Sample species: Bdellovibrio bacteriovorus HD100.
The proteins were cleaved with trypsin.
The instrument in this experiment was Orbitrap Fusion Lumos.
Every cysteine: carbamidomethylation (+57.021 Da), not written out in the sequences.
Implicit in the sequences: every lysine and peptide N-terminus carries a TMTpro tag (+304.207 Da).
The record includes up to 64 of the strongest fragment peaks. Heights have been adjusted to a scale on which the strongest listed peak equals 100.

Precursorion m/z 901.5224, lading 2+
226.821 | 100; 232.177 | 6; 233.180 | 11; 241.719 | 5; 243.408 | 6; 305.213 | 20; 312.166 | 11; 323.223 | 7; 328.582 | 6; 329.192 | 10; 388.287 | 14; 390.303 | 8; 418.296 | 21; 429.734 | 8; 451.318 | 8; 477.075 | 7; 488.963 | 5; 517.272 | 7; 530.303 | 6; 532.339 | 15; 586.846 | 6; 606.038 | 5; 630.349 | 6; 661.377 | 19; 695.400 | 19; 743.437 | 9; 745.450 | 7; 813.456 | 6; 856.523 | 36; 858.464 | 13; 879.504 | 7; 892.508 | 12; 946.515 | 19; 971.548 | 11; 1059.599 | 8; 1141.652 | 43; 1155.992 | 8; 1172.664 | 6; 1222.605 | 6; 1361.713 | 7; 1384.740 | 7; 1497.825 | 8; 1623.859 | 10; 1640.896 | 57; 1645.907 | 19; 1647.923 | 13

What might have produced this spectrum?
LQDGIDILISTPGR (firm)

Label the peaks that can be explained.
intact tag (305.213) | y_3-17 (312.166) | y_3 (329.192) | a_1 (390.303) | b_1 (418.296) | y_5 (517.272) | y_6 (630.349) | b_3 (661.377) | y_7 (743.437) | y_8 (856.523) | precursor-18^2 (892.508) | b_6 (946.515) | y_9 (971.548) | b_7 (1059.599) | y_11 (1141.652) | b_8 (1172.664) | y_13 (1384.740)

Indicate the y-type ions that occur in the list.
y3, y5, y6, y7, y8, y9, y11 and y13.

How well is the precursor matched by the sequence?
m/z calculated: 901.5208. Resulting error: +1.8 ppm.